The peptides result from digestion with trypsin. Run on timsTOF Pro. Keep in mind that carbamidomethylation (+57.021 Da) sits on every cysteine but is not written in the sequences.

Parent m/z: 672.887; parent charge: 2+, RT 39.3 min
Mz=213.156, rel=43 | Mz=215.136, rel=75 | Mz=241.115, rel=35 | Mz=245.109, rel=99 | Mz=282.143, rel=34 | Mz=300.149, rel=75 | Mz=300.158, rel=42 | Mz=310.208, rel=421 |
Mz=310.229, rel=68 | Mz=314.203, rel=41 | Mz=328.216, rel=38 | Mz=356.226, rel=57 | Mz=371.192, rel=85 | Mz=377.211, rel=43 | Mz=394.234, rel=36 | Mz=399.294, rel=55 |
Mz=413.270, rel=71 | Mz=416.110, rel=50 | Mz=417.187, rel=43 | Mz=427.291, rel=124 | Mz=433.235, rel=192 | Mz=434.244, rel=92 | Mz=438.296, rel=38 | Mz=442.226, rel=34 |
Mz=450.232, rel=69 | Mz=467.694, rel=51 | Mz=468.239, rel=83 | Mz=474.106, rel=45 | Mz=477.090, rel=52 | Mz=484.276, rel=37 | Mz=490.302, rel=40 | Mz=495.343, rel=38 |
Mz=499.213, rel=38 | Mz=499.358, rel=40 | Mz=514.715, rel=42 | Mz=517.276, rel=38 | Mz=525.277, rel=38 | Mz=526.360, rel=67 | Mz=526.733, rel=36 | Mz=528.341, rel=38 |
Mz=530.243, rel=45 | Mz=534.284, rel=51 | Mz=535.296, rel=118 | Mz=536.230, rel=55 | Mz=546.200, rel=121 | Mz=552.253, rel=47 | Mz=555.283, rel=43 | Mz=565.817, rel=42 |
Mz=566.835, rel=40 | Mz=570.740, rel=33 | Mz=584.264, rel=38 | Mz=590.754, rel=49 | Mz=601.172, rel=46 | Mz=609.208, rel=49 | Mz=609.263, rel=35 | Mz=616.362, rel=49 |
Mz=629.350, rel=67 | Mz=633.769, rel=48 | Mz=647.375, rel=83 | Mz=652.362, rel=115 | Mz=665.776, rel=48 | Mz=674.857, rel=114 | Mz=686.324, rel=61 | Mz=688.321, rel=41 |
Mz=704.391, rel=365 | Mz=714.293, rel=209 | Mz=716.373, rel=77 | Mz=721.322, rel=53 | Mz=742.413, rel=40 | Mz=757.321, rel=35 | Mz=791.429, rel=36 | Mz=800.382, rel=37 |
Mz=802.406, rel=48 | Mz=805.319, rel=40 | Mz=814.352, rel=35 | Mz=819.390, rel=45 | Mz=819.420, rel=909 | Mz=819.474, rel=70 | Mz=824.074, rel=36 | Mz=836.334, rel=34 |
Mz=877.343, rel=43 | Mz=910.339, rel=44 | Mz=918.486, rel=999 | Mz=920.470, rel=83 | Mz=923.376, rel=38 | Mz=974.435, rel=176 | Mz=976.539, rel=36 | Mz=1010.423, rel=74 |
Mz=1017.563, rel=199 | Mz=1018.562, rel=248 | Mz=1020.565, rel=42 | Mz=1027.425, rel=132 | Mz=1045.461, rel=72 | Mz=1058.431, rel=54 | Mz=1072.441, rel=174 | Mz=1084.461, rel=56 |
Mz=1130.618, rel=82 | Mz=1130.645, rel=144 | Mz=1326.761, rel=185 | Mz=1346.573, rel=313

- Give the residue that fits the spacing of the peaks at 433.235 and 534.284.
  Observed 101.049, residue mass 101.048, matched to threonine (T).

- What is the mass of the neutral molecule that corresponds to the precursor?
  First m/z − 1.00728, then × 2: 1343.759 Da.

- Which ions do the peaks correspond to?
  433.235,y4
534.284,y5 +T
647.375,y6 +L
704.391,y7 +G
819.420,y8 +D
918.486,y9 +V
1017.563,y10 +V
1130.645,y11 +L
565.817,y11²⁺
215.136,b2 +LT
427.291,b4 +LV
526.360,b5 +V
629.350,y6-H2O
802.406,y8-NH3
310.208,b3-H2O
399.294,a4
371.192,internal VVDG
1018.562,y10 M+1

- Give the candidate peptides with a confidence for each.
  LTLVVDGLTTQGK
Conf.: very high, 99%

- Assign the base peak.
  m/z 918.486 is labelled y9, which refers to the last 9 residues (VDGLTTQGK), charge 1+.

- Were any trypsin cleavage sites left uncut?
  None present.

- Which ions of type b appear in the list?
  b2, b4 and b5.